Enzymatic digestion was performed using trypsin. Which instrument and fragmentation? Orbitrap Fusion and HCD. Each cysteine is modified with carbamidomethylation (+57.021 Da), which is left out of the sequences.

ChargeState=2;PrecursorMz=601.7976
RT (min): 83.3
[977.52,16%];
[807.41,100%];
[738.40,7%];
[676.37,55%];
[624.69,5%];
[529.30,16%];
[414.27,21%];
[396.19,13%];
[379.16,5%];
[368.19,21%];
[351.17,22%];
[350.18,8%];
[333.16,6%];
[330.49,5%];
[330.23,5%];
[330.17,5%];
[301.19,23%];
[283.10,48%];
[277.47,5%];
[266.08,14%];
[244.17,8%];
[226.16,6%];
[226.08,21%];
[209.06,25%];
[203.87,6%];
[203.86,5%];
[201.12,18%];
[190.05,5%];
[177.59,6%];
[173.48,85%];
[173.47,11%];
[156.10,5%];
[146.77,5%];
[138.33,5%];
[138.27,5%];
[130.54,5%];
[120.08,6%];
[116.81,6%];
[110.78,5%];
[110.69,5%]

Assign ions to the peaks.
Imm-F 120.08, b_2-NH3 209.06, b_2 226.08, y_2-H2O 226.16, y_2 244.17, b_3-NH3 266.08, b_3 283.10, y_3 301.19, a_4 368.19, b_4-NH3 379.16, b_4 396.19, y_4 414.27, y_5 529.30, y_6 676.37, y_7 807.41, y_9 977.52

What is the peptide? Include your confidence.
(-17.03)-QNGIMFDLGPK
Confidence: firm

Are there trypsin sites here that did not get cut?
It has none.

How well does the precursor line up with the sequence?
Taking 601.7973 as the calculated m/z, the error equals +0.4 ppm.

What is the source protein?
Methyl-accepting chemotaxis protein (DVU_0591, Q72EI7), residues 132 to 142.